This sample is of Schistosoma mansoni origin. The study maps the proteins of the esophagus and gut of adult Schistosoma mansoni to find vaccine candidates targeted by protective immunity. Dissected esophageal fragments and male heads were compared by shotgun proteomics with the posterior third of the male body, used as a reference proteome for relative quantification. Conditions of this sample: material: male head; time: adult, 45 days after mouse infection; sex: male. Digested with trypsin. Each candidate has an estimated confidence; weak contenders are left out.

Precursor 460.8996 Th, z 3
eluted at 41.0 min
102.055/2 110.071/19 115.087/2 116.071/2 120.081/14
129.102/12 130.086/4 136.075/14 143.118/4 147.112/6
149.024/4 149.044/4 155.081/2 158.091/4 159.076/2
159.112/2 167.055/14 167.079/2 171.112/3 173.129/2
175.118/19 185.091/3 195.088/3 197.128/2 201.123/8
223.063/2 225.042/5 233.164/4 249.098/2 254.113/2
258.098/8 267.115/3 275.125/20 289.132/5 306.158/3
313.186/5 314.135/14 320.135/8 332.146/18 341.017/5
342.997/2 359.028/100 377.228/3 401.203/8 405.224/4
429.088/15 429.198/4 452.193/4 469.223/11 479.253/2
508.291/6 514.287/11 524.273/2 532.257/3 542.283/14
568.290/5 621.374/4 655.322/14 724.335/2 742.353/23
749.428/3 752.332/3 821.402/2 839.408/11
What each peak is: {"y1": 175.118, "y2": 306.158, "y3": 469.223, "y4": 568.290, "y5": 655.322, "y6": 742.353, "y7": 839.408, "b2": 275.125, "b3": 332.146, "b4": 429.198, "b5": 542.283, "y1-NH3": 158.091, "y2-NH3": 289.132, "y3-NH3": 452.193, "y7-H2O": 821.402, "b3-H2O": 314.135, "b5-H2O": 524.273, "a4": 401.203, "a5": 514.287, "internal-GP": 155.081, "internal-PS": 185.091, "internal-HG": 195.088, "internal-HGPL": 405.224, "immonium H": 110.071, "immonium Y": 136.075}
Match: HHGPLPSSVYMR
Match probability: 0.99
Other contenders: nothing close
Modifications: none
Precursor error: +0.1 ppm
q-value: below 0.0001
Observed mass: 1379.677 Da